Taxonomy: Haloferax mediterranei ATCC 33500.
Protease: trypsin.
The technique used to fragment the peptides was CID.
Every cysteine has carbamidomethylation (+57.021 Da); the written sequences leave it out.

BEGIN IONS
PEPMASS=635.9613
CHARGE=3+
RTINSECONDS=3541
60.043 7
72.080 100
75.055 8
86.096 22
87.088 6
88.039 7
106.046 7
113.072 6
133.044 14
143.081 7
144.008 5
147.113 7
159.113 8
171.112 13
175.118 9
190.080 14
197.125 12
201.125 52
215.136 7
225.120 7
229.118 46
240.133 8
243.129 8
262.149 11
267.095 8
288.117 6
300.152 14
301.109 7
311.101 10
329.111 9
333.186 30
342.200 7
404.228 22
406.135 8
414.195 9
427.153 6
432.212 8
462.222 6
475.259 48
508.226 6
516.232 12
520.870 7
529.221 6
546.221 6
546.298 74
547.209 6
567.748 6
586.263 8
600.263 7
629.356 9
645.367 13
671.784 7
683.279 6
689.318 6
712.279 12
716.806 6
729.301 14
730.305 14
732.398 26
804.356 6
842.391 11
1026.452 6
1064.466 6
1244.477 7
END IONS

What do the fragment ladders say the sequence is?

Given a precursor m/z of 635.9613 and a charge of 3+, the neutral mass equals 1904.862 Da.

y ions: C-terminus first, starting mass water plus a proton (19.018):
y1 175.118: +156.100 = R
y2 262.149: +87.031 = S
y3 333.186: +71.037 = A
y4 404.228: +71.042 = A
y5 475.259: +71.031 = A
y6 546.298: +71.039 = A
y7 645.367: +99.069 = V
y8 732.398: +87.031 = S
y? 1064.466: +332.068 = a gap that this step does not resolve
Step from the last y ion to MH+: 841.40 = a gap that this step does not resolve

b fragments, read from the N-terminus, starting with one proton (1.007):
b2 229.118: +228.111 = possibly D + L/I, or E + V, or M + P (order not shown)
b3 300.152: +71.034 = A
b4 414.195: +114.043 = N
b5 529.221: +115.026 = D
b6 600.263: +71.042 = A
b7 729.301: +129.038 = E
b8 842.391: +113.090 = L/I

What the steps support is [228.111]ANDAEL[332.068]SVAAAASR; they leave the rest open. Any L could be I.

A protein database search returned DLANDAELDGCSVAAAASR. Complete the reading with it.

- DL: calculated 228.111, observed 228.111
- DGC(cam): calculated 332.079, observed 332.068
Peptide mass: 1904.853 Da (calculated).

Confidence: very high
What each peak is: 72.080 (imm V), 546.298 (y6), 201.125 (a2), 475.259 (y5), 229.118 (b2), 333.186 (y3), 732.398 (y8), 404.228 (y4), 86.096 (imm L/I), 300.152 (b3), 729.301 (b7), 171.112 (int VA), 645.367 (y7), 712.279 (b7-NH3), 262.149 (y2), 842.391 (b8), 414.195 (b4), 175.118 (y1), 88.039 (a1), 600.263 (b6), 143.081 (int AA), 1244.477 (b12-NH3), 689.318 (y14++), 529.221 (b5), 1064.466 (y11)